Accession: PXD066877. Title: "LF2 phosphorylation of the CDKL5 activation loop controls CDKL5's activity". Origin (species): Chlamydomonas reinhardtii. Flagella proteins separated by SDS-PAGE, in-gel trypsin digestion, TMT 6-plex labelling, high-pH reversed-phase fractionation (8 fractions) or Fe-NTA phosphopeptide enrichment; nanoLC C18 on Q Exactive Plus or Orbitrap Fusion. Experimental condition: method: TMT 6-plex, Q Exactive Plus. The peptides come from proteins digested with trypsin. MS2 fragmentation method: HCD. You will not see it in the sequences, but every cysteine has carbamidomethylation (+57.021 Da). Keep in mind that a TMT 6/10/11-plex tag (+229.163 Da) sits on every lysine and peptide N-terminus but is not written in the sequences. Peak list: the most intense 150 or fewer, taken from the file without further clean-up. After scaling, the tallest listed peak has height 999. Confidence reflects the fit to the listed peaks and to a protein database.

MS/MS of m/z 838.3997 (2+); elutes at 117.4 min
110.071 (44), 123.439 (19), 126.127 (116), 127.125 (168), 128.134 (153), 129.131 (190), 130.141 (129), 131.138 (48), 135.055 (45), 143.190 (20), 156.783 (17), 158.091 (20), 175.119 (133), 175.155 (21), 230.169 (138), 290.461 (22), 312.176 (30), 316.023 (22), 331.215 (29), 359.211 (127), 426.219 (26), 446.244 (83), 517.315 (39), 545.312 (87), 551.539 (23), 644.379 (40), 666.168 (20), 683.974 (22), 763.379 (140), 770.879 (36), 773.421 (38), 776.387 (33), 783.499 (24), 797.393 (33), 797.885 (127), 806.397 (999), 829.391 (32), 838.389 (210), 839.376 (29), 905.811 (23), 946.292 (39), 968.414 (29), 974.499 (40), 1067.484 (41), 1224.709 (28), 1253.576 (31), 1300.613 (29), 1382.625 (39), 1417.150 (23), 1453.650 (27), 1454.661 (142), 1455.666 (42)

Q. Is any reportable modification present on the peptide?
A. Yes, the peptide has oxidation on M8.

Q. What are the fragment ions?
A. {"175.119": "y1 +R", "312.176": "y2 +H", "426.219": "y3 +N", "359.211": "b1 +E", "446.244": "b2 +S", "545.312": "b3 +V", "644.379": "b4 +V", "773.421": "b5 +E", "974.499": "b7 +SN", "158.091": "y1-17", "839.376": "y7-64", "968.414": "y8-64", "1067.484": "y9-64", "1253.576": "y11-64", "1300.613": "b10-64", "331.215": "a1", "517.315": "a3", "806.397": "prec-64^2+", "829.391": "prec-18^2+", "110.071": "imm. H", "230.169": "intact tag", "126.127": "reporter ion", "127.125": "reporter ion", "128.134": "reporter ion", "129.131": "reporter ion", "130.141": "reporter ion", "131.138": "reporter ion"}

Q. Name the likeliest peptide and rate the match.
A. {"ESVVESNM[Oxidation]ENHR": "99%"}

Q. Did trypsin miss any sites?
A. None present.

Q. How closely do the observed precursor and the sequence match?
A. The theoretical m/z is 838.3990, which gives an error of +0.8 ppm.